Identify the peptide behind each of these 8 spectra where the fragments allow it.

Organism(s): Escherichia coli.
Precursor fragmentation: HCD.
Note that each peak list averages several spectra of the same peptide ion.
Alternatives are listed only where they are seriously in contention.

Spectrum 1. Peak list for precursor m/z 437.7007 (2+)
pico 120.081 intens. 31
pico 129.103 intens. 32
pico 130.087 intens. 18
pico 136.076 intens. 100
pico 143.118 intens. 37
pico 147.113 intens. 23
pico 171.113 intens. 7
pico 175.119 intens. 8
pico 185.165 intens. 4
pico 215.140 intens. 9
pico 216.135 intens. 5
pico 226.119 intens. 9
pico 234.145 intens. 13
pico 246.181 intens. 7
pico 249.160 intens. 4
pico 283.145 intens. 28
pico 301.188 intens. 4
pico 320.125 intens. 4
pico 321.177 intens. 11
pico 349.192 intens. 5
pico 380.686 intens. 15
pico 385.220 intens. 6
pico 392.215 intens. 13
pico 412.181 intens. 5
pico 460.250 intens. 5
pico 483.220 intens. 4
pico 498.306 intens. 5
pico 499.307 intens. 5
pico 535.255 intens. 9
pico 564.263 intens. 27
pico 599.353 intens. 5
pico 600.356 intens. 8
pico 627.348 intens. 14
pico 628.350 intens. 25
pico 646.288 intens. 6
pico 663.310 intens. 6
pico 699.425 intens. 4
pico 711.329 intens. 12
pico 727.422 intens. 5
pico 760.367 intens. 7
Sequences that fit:
#1 YFGDASSK (0.99)
Explained intensity: 58%
Residues the ladder does not order: G3-D4
Assigned peaks: 136.08 [Y immonium] | 129.10 [y1-H2O+] | 120.08 [F immonium] | 283.15 [a2+] | 564.26 [y6+] | 147.11 [y1+] | 130.09 [y1-NH3+] | 234.15 [y2+] | 392.22 [y4+] | 711.33 [y7+] | 321.18 [y3+] | 216.14 [y2-H2O+] | 320.13 [int(FGD)]

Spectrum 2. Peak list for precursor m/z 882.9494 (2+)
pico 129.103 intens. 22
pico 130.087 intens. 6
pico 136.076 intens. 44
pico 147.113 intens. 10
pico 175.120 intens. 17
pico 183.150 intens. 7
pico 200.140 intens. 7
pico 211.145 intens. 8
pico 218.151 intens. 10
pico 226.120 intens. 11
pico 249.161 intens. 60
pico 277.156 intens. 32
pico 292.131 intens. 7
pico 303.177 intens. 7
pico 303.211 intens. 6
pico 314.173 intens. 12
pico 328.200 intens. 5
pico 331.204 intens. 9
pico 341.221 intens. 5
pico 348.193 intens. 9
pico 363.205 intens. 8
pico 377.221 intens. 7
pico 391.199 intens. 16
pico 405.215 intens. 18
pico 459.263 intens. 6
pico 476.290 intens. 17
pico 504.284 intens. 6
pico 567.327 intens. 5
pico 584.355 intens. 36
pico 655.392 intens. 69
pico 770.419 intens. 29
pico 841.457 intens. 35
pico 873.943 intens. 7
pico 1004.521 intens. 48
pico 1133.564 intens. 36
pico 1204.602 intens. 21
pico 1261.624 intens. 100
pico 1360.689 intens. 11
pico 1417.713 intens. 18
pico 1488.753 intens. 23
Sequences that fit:
#1 YIAGVGAEYADAPALQR (0.99)
Explained intensity: 81%
Residues the ladder does not order: Y1-I2, P13-L15
Assigned peaks: 1261.62 [y12+] | 655.39 [y6+] | 249.16 [a2+] | 1004.52 [y9+] | 136.08 [Y immonium] | 1133.56 [y10+] | 584.36 [y5+] | 841.46 [y8+] | 277.16 [b2+] | 770.42 [y7+] | 1488.75 [y15+] | 1204.60 [y11+] | 1417.71 [y14+] | 405.22 [b4+] | 175.12 [y1+] | 476.29 [a5+] | 1360.69 [y13+] | 348.19 [b3+] | 873.94 [parent-H2O++] | 303.18 [y2+] | 377.22 [a4+] | 504.28 [b5+] | 567.33 [y5-NH3+] | 341.22 [int(IAGV)]

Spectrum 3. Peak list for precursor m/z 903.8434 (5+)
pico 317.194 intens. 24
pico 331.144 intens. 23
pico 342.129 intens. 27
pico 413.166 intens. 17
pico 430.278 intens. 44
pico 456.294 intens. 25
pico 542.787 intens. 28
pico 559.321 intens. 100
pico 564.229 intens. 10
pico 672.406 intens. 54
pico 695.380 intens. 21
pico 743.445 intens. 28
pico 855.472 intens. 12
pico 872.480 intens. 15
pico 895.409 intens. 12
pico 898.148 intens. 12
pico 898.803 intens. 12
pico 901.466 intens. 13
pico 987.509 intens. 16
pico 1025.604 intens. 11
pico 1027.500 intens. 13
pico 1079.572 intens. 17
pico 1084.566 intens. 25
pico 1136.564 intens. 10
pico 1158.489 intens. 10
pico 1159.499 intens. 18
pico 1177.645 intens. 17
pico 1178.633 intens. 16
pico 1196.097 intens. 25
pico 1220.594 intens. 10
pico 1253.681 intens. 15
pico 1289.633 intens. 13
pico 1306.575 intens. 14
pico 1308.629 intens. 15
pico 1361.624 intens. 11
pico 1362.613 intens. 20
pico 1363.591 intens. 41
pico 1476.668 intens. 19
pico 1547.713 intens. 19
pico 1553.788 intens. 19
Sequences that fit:
#1 YTSPDPYAGVADKELLAFDAPDLDLFHPADVSPDEAIELAAR (0.90)
Explained intensity: 55%
Residues the ladder does not order: Y1-D5, P6-D19, P21-H27, P28-S32, A40-R42
Assigned peaks: 559.32 [y5+] | 672.41 [y6+] | 430.28 [y4+] | 542.79 [y10++] | 743.45 [y7+] | 342.13 [int(PDE)] | 1196.10 [y22++] | 1084.57 [y10+] | 317.19 [y3+] | 1476.67 [b14-H2O+] | 1553.79 [y15+] | 413.17 [int(PDEA)] | 987.51 [y9+] | 872.48 [y8+] | 1027.50 [b19++] | 564.23 [b5+]

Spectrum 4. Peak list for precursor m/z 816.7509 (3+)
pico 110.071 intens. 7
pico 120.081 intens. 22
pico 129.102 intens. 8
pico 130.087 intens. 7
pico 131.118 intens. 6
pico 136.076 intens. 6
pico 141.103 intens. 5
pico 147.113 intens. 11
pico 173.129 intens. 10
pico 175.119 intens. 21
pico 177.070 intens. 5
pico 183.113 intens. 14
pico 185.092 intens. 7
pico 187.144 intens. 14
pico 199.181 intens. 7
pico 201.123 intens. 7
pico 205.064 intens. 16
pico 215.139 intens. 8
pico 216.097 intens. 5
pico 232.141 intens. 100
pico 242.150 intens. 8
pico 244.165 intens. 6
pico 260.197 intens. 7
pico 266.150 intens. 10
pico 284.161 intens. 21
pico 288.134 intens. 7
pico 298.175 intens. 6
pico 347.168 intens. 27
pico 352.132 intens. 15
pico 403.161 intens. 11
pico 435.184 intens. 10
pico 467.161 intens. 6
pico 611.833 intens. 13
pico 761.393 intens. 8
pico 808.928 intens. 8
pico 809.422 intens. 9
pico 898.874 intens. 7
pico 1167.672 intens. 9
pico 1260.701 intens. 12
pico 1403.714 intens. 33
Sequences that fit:
#1 FGIYNVHMGFDPANADALAALLK (0.60)
Assigned peaks: 120.08 [F immonium] | 187.14 [y3++] | 147.11 [y1+] | 1167.67 [y12+] | 809.42 [y16++] | 129.10 [y1-H2O+] | 260.20 [y2+] | 110.07 [H immonium] | 130.09 [y1-NH3+] | 136.08 [Y immonium]

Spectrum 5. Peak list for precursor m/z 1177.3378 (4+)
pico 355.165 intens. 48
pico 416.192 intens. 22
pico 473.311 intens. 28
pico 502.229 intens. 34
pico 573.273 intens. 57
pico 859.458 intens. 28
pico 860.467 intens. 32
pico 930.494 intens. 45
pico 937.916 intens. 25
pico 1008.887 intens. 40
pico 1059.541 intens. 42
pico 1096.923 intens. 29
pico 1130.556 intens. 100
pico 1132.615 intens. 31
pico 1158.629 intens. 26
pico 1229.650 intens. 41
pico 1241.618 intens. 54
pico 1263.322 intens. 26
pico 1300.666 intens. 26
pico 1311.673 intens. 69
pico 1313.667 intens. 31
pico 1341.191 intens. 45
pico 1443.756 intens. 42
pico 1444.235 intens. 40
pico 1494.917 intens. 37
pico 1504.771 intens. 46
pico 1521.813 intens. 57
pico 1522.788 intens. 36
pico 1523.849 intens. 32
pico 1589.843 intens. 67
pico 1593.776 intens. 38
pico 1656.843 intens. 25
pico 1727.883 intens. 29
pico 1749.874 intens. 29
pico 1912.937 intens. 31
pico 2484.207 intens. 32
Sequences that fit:
#1 WQTGLN(deam)GGLVVANPIPEQFAMPEETINAAIDQAVAEAEEQGVIGK (0.70)
#2 WQTGLNGGLVVAN(deam)PIPEQFAMPEETINAAIDQAVAEAEEQGVIGK (0.15)
The peaks do not settle the modification site.
Assigned peaks (best match): 1130.56 [y11+] | 1311.67 [b13+] | 1521.81 [b15+] | 573.27 [int(PEQFA)] | 1241.62 [y24++] | 355.17 [int(PEQ)] | 1504.77 [b15-NH3+] | 930.49 [y9+] | 1059.54 [y10+] | 1229.65 [y12+] | 502.23 [int(PEQF)] | 1912.94 [y19+] | 1727.88 [y17+] | 859.46 [y8+] | 473.31 [y5+] | 1300.67 [y13+] | 1656.84 [y16+] | 416.19 [b3+]

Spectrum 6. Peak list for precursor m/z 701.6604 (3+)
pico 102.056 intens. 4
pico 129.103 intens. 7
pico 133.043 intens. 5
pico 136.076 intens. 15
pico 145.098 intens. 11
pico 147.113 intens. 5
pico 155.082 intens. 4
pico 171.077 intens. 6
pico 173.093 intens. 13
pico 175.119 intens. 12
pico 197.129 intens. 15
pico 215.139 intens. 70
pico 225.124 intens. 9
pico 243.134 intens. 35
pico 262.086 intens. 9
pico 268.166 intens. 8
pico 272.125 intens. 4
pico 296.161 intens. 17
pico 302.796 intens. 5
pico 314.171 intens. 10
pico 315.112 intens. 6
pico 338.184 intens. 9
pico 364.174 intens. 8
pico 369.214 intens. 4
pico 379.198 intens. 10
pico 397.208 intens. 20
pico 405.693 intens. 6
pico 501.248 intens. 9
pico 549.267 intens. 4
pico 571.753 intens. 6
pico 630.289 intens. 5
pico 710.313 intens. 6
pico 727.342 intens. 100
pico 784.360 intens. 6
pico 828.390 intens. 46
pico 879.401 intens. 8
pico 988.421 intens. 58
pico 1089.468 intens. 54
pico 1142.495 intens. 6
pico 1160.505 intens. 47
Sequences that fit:
#1 YGYQKDQAEKEVDSWEK (0.60)
Assigned peaks: 136.08 [Y immonium] | 129.10 [y1-H2O+] | 147.11 [y1+] | 549.27 [y4+] | 102.06 [E immonium]

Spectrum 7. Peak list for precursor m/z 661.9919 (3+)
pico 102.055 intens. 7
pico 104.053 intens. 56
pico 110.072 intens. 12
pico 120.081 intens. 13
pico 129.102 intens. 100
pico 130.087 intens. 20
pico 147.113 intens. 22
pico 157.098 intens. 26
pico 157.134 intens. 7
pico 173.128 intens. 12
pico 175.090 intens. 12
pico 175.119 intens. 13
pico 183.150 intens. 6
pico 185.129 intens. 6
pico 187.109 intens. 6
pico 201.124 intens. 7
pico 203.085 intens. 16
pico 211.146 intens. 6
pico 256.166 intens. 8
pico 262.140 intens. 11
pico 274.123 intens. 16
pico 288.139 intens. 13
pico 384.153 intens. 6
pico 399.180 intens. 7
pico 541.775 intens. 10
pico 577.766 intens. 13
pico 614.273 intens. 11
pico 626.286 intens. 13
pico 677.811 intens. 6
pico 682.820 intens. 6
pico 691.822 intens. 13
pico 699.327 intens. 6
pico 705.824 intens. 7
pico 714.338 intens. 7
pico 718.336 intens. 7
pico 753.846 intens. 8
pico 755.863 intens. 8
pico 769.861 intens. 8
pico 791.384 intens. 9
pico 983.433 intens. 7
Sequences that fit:
#1 GVMAALLTPFDQQQALDK and a potassium ion in place of a proton (+37.956 Da), position not fixed by the fragments (0.90)
Assigned peaks: 129.10 [a2+] | 104.05 [M immonium] | 157.10 [b2+] | 147.11 [y1+] | 130.09 [y1-NH3+] | 274.12 [int(MAA)] | 203.09 [int(MA)] | 120.08 [F immonium] | 288.14 [b3+] | 175.09 [int(MA-CO)] | 262.14 [y2+] | 614.27 [y10++] | 256.17 [int(AAL)] | 157.13 [int(AL-CO)] | 185.13 [int(AL)]

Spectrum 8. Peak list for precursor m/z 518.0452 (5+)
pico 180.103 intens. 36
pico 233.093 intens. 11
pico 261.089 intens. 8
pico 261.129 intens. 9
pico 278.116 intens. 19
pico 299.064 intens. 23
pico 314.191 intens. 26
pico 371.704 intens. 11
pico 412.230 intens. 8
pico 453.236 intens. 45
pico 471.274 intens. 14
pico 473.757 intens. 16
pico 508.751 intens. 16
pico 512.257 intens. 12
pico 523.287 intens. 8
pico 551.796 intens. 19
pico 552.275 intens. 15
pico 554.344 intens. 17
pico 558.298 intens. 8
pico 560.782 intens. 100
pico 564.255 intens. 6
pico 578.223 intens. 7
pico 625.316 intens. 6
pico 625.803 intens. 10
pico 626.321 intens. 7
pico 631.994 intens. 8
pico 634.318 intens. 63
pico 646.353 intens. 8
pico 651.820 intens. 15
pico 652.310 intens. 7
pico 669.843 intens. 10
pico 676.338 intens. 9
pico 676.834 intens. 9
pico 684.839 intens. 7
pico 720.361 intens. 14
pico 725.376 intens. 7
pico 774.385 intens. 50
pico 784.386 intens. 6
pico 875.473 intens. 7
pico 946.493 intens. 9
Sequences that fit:
#1 YNANDN(deam)PTKQTAFSQYDRPQAR (0.80)
#2 YNAN(deam)DNPTKQTAFSQYDRPQAR (0.15)
The peaks do not settle the modification site.
Assigned peaks (best match): 560.78 [y9++] | 634.32 [y10++] | 453.24 [y7++] | 314.19 [y5++] | 278.12 [b2+] | 508.75 [y8-NH3++] | 552.28 [y9-NH3++] | 720.36 [y12++] | 471.27 [y4+] | 371.70 [y6++] | 669.84 [y11++] | 625.80 [y10-NH3++] | 261.09 [b2-NH3+] | 631.99 [y16+++] | 578.22 [b5+] | 725.38 [y6-NH3+] | 784.39 [y13++] | 625.32 [y10-H2O++]